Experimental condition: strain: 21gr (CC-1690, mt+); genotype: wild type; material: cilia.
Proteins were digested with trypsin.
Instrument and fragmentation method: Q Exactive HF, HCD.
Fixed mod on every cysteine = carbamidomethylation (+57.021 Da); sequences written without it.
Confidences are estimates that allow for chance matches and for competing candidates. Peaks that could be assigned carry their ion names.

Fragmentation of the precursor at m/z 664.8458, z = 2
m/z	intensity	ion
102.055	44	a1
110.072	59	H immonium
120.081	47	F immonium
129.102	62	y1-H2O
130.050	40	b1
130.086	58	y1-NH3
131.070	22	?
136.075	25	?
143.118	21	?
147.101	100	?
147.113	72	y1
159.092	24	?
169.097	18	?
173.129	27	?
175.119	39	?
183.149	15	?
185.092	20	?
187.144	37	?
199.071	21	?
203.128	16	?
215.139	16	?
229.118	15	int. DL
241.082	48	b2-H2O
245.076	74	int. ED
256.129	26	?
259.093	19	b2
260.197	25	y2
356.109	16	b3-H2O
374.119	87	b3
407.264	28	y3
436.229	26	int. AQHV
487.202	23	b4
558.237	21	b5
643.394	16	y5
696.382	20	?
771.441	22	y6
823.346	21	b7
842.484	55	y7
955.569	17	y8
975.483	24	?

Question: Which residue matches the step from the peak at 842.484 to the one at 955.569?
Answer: The match is leucine or isoleucine (L/I): gap 113.085, residue mass 113.084.

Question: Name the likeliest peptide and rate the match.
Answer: (ac)-SEDLAQHVFIK, 99%

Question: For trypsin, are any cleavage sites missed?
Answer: No missed sites.